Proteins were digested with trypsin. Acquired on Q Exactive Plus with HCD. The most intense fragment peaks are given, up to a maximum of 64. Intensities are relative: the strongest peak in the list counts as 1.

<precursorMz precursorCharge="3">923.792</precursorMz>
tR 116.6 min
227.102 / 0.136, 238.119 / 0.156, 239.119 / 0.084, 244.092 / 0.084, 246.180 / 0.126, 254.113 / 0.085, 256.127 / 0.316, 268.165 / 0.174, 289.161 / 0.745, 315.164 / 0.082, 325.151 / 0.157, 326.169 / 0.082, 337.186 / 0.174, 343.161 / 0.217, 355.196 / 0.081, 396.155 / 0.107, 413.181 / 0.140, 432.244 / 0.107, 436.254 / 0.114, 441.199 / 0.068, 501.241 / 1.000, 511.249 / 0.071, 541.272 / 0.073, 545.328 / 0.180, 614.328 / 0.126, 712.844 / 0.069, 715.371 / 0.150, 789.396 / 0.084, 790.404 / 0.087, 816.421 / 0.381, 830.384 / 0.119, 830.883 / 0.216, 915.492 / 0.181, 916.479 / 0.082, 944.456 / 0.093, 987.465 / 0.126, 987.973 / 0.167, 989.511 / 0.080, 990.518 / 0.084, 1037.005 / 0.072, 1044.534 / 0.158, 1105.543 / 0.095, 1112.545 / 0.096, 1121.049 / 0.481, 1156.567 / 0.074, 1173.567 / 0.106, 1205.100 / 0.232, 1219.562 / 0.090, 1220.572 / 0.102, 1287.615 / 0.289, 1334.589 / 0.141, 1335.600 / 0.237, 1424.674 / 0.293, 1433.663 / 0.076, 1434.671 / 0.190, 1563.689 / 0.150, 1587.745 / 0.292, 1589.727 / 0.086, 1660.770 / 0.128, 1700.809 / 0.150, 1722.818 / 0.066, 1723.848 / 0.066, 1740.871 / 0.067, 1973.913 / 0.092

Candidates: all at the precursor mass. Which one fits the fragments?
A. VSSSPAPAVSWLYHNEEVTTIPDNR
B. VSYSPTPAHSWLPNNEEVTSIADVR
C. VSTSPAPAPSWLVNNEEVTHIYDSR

VSSSPAPAVSWLYHNEEVTTIPDNR, labeled A. Number of matched b and y ions: 19 for A, 1 for B and 1 for C.

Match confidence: strong
Ions assigned:
* 289.161 = y2
* 501.241 = y4
* 614.328 = y5
* 715.371 = y6
* 816.421 = y7
* 915.492 = y8
* 1044.534 = y9
* 1173.567 = y10
* 1287.615 = y11
* 1424.674 = y12
* 712.844 = y12^2
* 1587.745 = y13
* 1700.809 = y14
* 1973.913 = y16
* 987.465 = y16^2
* 1037.005 = y17^2
* 1121.049 = y19^2
* 1156.567 = y20^2
* 1205.100 = y21^2
* 1112.545 = y19-17^2
* 256.127 = b3-18
* 343.161 = b4-18
* 511.249 = b6-18
* 244.092 = NE internal
* 268.165 = PAV internal
* 326.169 = IPD internal
* 337.186 = PAPA internal
* 355.196 = PAVS internal
* 436.254 = PAPAV internal
* 987.973 = y16^2+i